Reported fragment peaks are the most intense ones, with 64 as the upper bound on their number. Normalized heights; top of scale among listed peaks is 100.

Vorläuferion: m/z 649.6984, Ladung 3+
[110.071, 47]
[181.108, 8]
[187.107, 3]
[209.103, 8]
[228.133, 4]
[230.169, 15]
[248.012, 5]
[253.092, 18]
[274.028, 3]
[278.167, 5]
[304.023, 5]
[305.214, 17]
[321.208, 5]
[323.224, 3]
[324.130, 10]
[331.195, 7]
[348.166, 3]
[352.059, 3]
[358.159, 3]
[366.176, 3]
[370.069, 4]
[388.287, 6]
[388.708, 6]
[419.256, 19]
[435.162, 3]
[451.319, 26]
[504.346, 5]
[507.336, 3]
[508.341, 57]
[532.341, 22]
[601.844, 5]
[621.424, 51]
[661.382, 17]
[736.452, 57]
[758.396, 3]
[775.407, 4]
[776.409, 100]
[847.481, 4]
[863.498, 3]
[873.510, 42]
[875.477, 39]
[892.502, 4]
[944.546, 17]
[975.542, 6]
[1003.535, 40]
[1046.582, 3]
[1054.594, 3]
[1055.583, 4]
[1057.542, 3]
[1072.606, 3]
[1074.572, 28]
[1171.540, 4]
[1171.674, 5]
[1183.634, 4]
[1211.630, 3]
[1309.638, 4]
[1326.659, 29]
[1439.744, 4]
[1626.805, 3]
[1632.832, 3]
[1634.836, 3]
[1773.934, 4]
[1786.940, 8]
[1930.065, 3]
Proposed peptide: [TMTpro]-NLEDVQAHDLGK[TMTpro] [99%]
PTMs: a TMTpro tag on the N-terminus and a TMTpro tag on K12
Molecular formula: C72[13C]14H141N19[15N]4O27
Calculated mass: 1946.0718 Da
Mass error: +0.8 ppm
Explained intensity: 85%
Bonds covered: 11 of 11
From protein: 60 kDa heat shock protein, mitochondrial (Hspd1, P63038)
Residues: 333-344
Observed mass: 1946.073 Da
Specificity: one end was not made by the enzyme
Assignments:
* 776.41 = b4+
* 508.34 = y2+
* 736.45 = y4+
* 621.42 = y3+
* 110.07 = imm. H
* 873.51 = y5+
* 1003.54 = b6+
* 875.48 = b5+
* 1326.66 = b9+
* 1074.57 = b7+
* 451.32 = y1+
* 532.34 = b2+
* 419.26 = b1+
* 253.09 = int. HD
* 661.38 = b3+
* 305.21 = tag ion
* 944.55 = y6+
* 324.13 = int. AHD
* 209.10 = int. AH
* 181.11 = int. AH-CO
* 975.54 = a6+
* 1171.67 = y8+
* 504.35 = a2+
* 847.48 = a5+
* 228.13 = int. VQ
* 1309.64 = b9-NH3+
* 1055.58 = y7-NH3+
* 1183.63 = a8+
* 1439.74 = b10+
* 358.16 = int. LED
* 1072.61 = y7+
* 366.18 = int. HDL
* 1211.63 = b8+
* 1057.54 = b7-NH3+
* 1046.58 = a7+
* 758.40 = b4-H2O+
* 1054.59 = y7-H2O+

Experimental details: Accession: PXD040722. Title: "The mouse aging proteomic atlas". The material is from Mus musculus. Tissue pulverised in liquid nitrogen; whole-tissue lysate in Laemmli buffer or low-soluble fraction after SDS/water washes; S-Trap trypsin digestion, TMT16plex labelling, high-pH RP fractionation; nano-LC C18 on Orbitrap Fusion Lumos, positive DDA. Recorded for this sample: strain: C57BL/6J; genotype: wild type; mixed in run: ages 6, 15, 24 and 30 months. Cleavage enzyme: trypsin. Instrument = Orbitrap Fusion Lumos.